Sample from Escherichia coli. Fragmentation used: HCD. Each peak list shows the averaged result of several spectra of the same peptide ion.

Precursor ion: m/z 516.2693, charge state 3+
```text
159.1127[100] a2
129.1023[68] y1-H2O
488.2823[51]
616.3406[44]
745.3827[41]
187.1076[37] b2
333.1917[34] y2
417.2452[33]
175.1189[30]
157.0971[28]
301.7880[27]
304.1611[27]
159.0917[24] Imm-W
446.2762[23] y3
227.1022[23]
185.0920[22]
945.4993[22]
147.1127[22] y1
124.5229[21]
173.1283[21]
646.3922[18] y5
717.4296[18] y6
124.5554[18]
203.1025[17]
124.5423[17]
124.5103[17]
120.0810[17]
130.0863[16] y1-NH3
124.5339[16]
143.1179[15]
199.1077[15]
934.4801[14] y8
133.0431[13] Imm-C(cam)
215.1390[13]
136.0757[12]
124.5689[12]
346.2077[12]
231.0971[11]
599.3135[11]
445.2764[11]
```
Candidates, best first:
1) SVISPEGC[+57.0215]ASILWK - 99%
Chemical formula: C69H111N17O21S | Intensity explained: 39% | Protein: Acetyl-coenzyme A carboxylase carboxyl transferase subunit alpha (accA, P0ABD5) | Location: 226-239 | Taxon: Escherichia coli | Stretches of unproven order: S1-V2, I3-E6, G7-C8, S10-I11